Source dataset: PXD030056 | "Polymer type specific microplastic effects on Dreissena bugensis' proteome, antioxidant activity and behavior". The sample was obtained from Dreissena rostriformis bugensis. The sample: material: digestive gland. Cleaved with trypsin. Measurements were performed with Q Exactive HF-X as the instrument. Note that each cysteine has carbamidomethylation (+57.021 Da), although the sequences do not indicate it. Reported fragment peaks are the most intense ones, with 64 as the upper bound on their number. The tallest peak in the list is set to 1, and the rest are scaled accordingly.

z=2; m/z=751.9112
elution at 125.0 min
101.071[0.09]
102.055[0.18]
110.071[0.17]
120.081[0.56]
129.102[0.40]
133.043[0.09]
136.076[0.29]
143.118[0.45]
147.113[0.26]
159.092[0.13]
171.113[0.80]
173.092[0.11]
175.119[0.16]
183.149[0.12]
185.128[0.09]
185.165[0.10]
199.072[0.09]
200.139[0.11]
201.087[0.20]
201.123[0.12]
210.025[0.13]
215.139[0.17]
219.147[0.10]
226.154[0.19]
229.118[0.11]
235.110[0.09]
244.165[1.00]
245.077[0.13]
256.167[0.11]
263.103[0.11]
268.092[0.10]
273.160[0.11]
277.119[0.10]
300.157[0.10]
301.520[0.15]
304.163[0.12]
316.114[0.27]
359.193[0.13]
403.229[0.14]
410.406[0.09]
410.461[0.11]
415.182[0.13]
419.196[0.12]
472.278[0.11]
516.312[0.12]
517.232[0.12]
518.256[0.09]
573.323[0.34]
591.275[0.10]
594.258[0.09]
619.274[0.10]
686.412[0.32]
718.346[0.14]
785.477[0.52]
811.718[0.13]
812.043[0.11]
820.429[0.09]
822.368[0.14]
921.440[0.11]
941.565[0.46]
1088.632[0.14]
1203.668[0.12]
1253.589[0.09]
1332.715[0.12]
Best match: VAEDFGVVITLDPK (confidence 0.99)
Mods: none
Error: +3.3 ppm
Share of listed intensity explained: 68%
Backbone bonds with an ion: 12 of 13
Marked peaks:
101.071[0.09] = n/a
102.055[0.18] = imm E
110.071[0.17] = n/a
120.081[0.56] = imm F
129.102[0.40] = y1-H2O
133.043[0.09] = n/a
136.076[0.29] = n/a
143.118[0.45] = a2
147.113[0.26] = y1
159.092[0.13] = n/a
171.113[0.80] = b2
173.092[0.11] = internal AE-CO
175.119[0.16] = n/a
183.149[0.12] = n/a
185.128[0.09] = n/a
185.165[0.10] = n/a
199.072[0.09] = n/a
200.139[0.11] = n/a
201.087[0.20] = internal AE
201.123[0.12] = internal LD-CO
210.025[0.13] = n/a
215.139[0.17] = internal IT
219.147[0.10] = n/a
226.154[0.19] = y2-H2O
229.118[0.11] = internal LD
235.110[0.09] = internal DF-CO
244.165[1.00] = y2
245.077[0.13] = internal ED
256.167[0.11] = internal GVV
263.103[0.11] = internal DF
268.092[0.10] = n/a
273.160[0.11] = n/a
277.119[0.10] = n/a
300.157[0.10] = b3
301.520[0.15] = n/a
304.163[0.12] = n/a
316.114[0.27] = internal AED
359.193[0.13] = y3
403.229[0.14] = n/a
410.406[0.09] = n/a
410.461[0.11] = n/a
415.182[0.13] = b4
419.196[0.12] = n/a
472.278[0.11] = y4
516.312[0.12] = n/a
517.232[0.12] = n/a
518.256[0.09] = n/a
573.323[0.34] = y5
591.275[0.10] = a6
594.258[0.09] = n/a
619.274[0.10] = b6
686.412[0.32] = y6
718.346[0.14] = b7
785.477[0.52] = y7
811.718[0.13] = n/a
812.043[0.11] = n/a
820.429[0.09] = n/a
822.368[0.14] = n/a
921.440[0.11] = n/a
941.565[0.46] = y9
1088.632[0.14] = y10
1203.668[0.12] = y11
1253.589[0.09] = n/a
1332.715[0.12] = y12